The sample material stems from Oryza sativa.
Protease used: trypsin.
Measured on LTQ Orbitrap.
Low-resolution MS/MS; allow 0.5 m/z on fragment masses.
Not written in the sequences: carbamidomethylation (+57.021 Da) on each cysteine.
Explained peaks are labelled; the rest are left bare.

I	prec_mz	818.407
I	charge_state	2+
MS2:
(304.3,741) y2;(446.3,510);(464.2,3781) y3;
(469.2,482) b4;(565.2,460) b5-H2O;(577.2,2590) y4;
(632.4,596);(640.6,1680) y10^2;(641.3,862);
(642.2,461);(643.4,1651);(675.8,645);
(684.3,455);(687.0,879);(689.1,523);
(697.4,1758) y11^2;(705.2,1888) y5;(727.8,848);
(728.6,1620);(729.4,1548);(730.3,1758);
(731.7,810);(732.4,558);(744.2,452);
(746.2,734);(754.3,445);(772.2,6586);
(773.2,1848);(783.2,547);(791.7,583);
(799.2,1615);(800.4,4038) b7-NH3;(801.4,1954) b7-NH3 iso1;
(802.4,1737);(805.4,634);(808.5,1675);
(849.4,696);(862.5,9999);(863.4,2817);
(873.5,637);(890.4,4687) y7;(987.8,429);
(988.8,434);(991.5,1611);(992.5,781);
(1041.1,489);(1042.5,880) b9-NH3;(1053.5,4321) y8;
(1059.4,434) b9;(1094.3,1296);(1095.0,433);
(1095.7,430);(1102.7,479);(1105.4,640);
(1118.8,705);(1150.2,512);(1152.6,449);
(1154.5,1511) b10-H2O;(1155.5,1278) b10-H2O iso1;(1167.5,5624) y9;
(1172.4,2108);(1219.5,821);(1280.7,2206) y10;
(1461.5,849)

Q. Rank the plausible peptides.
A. ELILNYANQLCER
Estimated probability: 99%

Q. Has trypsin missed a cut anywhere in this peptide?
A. Count: 0.